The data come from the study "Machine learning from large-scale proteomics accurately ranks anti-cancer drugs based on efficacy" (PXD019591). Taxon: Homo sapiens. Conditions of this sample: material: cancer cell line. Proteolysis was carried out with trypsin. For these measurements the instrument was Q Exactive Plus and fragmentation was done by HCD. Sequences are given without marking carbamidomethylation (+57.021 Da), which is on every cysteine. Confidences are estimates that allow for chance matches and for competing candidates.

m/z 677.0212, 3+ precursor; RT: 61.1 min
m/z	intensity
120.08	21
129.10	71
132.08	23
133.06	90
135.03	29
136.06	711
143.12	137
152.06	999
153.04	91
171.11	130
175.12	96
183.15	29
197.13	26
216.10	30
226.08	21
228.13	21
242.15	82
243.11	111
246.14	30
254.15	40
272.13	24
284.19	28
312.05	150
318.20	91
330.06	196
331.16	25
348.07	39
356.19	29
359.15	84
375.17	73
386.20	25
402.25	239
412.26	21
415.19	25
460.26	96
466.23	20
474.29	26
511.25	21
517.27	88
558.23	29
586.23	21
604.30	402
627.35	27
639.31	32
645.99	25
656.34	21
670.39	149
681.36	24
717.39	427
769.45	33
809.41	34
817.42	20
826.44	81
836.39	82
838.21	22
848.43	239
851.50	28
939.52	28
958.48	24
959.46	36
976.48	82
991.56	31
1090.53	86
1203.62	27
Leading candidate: AVLQNTAQINQMLSDLNR
P(correct): 99%
Calculated monoisotopic mass: 2028.0422 Da; Precursor mass error: -0.2 ppm; Share of listed intensity explained: 38%; Cleavages seen: 13 of 17; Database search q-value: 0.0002; Measured neutral mass: 2028.042 Da; Order not shown by the fragments: A1-V2, N5-T6, A7-Q8, L16-N17
Fragment ions: [(175.12, "y1"), (402.25, "y3"), (517.27, "y4"), (604.30, "y5"), (717.39, "y6"), (848.43, "y7"), (976.48, "y8"), (1090.53, "y9"), (1203.62, "y10"), (809.41, "y14²⁺"), (171.11, "b2"), (284.19, "b3"), (412.26, "b4"), (627.35, "b6"), (826.44, "b8"), (939.52, "b9"), (272.13, "y2-NH3"), (958.48, "y8-H2O"), (959.46, "y8-NH3"), (681.36, "b7-NH3"), (143.12, "a2"), (356.19, "int LQN"), (415.19, "int QNTA")]